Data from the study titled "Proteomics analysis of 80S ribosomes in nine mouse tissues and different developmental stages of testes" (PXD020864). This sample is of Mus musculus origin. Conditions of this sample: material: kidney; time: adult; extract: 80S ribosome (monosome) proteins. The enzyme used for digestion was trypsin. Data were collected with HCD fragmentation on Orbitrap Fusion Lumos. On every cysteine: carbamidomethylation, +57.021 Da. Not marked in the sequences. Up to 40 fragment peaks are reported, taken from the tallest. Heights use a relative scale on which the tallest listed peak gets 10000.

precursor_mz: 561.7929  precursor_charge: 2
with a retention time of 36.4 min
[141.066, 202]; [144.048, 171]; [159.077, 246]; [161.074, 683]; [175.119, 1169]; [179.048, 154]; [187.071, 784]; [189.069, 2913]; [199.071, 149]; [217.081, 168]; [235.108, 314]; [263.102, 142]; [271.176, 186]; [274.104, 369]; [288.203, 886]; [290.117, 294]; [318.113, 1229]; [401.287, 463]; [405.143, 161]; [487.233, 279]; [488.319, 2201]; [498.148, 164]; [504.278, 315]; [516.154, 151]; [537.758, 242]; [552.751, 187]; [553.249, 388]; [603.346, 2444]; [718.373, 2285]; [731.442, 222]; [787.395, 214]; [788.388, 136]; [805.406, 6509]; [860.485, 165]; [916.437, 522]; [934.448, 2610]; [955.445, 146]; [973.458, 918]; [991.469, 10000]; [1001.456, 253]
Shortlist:
1) DFEKVDLTR (prob. 0.85)
Modifications: none | Precursor error: -0.4 ppm | Matched intensity: 12% | Bond coverage: 5 of 8 | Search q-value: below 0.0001 | Measured neutral mass: 1121.571 Da | Stretches of unproven order: D1-F2, D6-T8
Annotated peaks: 175.119 y1; 504.278 y4; 603.346 y5; 731.442 y6; 860.485 y7; 263.102 b2; 235.108 a2
Apparently also in the isolation window: MGESDDSILR [z=2] - 189.069 b2; 288.203 y2; 318.113 b3; 401.287 y3; 405.143 b4; 488.319 y4; 718.373 y6; 805.406 y7; 934.448 y8; 991.469 y9